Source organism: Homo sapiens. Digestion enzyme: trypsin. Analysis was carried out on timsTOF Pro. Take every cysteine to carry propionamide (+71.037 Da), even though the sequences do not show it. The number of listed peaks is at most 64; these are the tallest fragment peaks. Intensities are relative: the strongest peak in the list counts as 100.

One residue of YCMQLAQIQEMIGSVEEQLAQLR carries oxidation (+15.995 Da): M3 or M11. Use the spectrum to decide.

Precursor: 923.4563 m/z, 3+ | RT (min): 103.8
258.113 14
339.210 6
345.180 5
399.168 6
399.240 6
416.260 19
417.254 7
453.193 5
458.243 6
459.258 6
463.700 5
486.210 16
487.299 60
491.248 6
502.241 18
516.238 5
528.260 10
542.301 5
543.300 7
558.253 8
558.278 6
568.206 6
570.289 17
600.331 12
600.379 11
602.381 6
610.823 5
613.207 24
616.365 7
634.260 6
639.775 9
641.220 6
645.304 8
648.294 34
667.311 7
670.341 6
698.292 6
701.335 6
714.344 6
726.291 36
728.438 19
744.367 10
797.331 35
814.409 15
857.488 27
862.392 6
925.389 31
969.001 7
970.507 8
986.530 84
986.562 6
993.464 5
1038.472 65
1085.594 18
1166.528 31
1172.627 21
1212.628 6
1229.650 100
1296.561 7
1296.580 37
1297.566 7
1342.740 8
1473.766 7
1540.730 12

The modification must be on M3, not on M11, to fit b5 at 726.291, b6 at 797.331 and b8 at 1038.472. M3 is the site: YCM[Oxidation]QLAQIQEMIGSVEEQLAQLR.

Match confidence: very strong
Peaks accounted for:
y11	1229.650
y8	986.530
b8	1038.472
y4	487.299
b5	726.291
b6	797.331
b7	925.389
b9	1166.528
y7	857.488
b4	613.207
y10	1172.627
y3	416.260
y6	728.438
y9	1085.594
y5	600.379
y12	1342.740
y9²⁺	543.300
y13	1473.766
y3-NH3	399.240
y11-NH3	1212.628